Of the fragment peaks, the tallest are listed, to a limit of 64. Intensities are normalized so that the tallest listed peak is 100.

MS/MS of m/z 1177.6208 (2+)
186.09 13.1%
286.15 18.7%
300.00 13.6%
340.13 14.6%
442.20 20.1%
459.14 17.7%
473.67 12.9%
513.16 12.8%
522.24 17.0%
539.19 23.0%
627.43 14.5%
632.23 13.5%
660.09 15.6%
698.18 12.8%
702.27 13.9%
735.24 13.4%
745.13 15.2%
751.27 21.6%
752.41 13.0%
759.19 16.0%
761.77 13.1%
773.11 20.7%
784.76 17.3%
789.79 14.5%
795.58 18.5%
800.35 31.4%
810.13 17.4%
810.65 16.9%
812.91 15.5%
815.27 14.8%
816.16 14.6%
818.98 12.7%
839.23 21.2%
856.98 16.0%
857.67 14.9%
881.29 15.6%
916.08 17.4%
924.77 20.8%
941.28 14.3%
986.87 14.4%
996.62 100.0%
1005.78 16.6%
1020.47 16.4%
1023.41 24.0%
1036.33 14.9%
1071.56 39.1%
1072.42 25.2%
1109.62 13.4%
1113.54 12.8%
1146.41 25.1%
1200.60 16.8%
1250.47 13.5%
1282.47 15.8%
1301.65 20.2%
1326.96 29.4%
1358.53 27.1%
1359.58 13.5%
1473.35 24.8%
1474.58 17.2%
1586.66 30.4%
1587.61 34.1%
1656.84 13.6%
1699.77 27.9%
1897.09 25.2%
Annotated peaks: y7 (800.35); y10 +GTI (1071.56); y11 +E (1200.60); y12 +T (1301.65); y13 +G (1358.53); y15 +IN(+0.98) (1586.66); y16 +I (1699.77); y19²⁺ +NPV (1005.78); b5 (459.14); b9 (881.29); b10 +N(+0.98) (996.62); b5-NH3 (442.20); b6-NH3 (539.19); b8-NH3 (751.27); b11-NH3 (1036.33); b8-NH3 M+1 (752.41); y10 M+1 (1072.42); y13 M+1 (1359.58); y15 M+1 (1587.61)
Call: VSTGNPVIIN(+0.98)GTEGTIVLNANNR - very likely
PTMs: deamidation on N10
Formula: C99H168N30O36
Precursor error: +1.4 ppm
Residues the ladder does not order: V1-G4, P6-V7, G14-I16, V17-R23

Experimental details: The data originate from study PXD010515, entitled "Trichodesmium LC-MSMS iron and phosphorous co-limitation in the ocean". The sample is from Trichodesmium erythraeum IMS101. Experimental condition: strain: IMS101. Digestion protease: trypsin. Mass spectrometer used: Orbitrap Fusion. MS2 resolution: low (0.5 m/z tolerance).